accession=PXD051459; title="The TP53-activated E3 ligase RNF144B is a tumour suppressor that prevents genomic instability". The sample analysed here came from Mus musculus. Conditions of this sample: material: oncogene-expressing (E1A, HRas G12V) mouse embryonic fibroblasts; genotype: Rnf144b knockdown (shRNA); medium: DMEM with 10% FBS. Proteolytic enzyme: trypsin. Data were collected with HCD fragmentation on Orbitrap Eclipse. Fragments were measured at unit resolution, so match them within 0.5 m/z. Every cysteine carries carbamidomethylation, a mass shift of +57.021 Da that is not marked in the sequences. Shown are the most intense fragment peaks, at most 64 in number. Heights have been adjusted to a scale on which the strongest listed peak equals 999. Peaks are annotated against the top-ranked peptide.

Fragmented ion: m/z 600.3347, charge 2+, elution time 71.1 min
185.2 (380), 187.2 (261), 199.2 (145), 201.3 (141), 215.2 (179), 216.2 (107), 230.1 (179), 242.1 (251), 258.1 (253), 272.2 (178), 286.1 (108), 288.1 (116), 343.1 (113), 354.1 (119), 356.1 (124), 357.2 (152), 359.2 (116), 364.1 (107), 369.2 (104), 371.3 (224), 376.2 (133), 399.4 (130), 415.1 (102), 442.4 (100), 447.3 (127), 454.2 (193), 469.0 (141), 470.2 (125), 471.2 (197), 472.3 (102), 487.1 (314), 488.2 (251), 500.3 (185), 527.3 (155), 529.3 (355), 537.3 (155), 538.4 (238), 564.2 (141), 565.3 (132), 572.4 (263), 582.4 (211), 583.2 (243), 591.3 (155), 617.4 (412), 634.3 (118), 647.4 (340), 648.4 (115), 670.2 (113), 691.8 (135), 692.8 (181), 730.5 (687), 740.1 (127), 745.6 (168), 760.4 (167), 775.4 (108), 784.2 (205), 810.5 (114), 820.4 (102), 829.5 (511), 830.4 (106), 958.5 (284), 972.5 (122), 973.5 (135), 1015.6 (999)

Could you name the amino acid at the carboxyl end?
Residue: arginine (R).

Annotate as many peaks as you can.
288.1	y2+ +LR
617.4	y5+ +EAE
730.5	y6+ +I
829.5	y7+ +V
958.5	y8+ +E
1015.6	y9+ +G
185.2	b2+ +AL
242.1	b3+ +G
371.3	b4+ +E
583.2	b6+ +VI
343.1	a4+
591.3	p-H2O++
830.4	y7+ 13C

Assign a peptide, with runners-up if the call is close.
ALGEVIEAELR
How sure: 0.99
Also possible: -

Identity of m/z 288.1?
m/z 288.1, ion y2+, the last 2 residues (LR), charge 1+.

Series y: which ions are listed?
y2, y5, y6, y7, y8 and y9.

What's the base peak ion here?
m/z 1015.6 is assigned as y9+, that is, the last 9 residues (GEVIEAELR), charge 1+.

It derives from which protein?
Phenylalanine--tRNA ligase alpha subunit (Farsa, Q8C0C7), residues 46 to 56 (shared; other genes: 1).